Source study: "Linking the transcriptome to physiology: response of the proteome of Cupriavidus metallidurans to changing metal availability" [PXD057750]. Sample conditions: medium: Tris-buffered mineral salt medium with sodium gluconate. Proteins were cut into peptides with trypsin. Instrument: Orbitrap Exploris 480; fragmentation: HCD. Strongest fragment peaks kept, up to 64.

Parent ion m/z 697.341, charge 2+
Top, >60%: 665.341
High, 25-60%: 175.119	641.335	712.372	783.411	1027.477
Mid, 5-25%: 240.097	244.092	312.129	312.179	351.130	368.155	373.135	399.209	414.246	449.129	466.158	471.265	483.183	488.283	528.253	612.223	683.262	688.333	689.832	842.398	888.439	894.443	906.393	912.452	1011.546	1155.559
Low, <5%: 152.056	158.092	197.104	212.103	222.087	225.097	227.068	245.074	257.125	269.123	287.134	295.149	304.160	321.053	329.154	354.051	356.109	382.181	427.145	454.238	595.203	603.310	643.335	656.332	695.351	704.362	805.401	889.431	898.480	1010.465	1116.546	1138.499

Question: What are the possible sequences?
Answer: {"GRDIM[+15.9949]TTDALER": "very strong"}

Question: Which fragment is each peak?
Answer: y_1-NH3 at 158.09, y_1 at 175.12, b_2-NH3 at 197.10, y_2-NH3 at 287.13, y_2 at 304.16, b_3-NH3 at 312.13, b_3 at 329.15, y_4 at 488.28, y_5 at 603.31, precursor-CH4SO^2+ at 665.34, precursor-H2O^2+ at 688.33, y_6 at 704.36, y_7 at 805.40, b_8-CH4SO at 842.40, y_8-CH4SO at 888.44, b_8 at 906.39, y_10-CH4SO at 1116.55, b_11-CH4SO at 1155.56

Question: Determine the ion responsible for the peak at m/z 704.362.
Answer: The identity of the m/z 704.362 peak is y_6: the last 6 residues (TDALER), charge 1+.